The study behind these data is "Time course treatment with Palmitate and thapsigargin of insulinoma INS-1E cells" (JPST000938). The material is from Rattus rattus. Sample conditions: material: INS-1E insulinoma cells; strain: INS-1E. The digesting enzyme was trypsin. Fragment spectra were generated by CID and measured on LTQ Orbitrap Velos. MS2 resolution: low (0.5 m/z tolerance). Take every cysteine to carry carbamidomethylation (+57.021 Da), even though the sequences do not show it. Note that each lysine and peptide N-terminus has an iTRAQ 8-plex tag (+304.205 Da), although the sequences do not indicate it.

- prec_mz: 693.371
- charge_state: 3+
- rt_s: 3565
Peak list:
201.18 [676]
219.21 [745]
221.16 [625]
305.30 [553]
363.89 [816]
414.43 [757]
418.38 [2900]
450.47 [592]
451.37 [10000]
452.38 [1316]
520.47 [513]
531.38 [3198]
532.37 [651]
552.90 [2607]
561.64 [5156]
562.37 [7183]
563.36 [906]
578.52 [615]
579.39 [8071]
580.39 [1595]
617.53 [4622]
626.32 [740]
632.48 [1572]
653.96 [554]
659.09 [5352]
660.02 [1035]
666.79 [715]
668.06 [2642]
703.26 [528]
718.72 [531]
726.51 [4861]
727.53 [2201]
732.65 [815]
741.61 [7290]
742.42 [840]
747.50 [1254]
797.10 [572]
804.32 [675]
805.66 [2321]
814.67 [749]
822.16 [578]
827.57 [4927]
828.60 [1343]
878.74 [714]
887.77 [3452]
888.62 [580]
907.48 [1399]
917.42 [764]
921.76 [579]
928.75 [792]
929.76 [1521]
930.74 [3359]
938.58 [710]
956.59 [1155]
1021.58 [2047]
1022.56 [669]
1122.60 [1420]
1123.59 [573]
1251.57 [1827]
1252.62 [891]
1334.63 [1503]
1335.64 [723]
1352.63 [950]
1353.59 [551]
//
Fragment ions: 451.37 (y1), 579.39 (y2), 741.61 (b10-18(2+)), 561.64 (b7(2+)), 827.57 (y4), 726.51 (y3), 617.53 (b8-18(2+)), 531.38 (b2), 418.38 (b1), 668.06 (b9-18(2+)), 552.90 (b7-18(2+)), 805.66 (b11-18(2+)), 727.53 (y3 isotope), 1021.58 (b6), 1251.57 (b8), 580.39 (y2 isotope), 632.48 (b3), 1334.63 (b9-18), 1122.60 (b7), 907.48 (b5), 828.60 (y4 isotope), 452.38 (y1 isotope), 747.50 (b4), 956.59 (y5), 1352.63 (b9), 1252.62 (b8 isotope), 363.89 (y3(2+)), 414.43 (y4(2+)), 814.67 (b11(2+)), 626.32 (b8(2+)), 938.58 (y5-18), 1022.56 (b6 isotope), 532.37 (b2 isotope), 1123.59 (b7 isotope), 1353.59 (b9 isotope), 520.47 (y6-18(2+))
Proposed sequence: LLTDCNTETFQK, secure
Monoisotopic mass: 2077.0975 Da | Explained intensity: 70% | Precursor neutral mass: 2077.091 Da | Order not shown by the fragments: none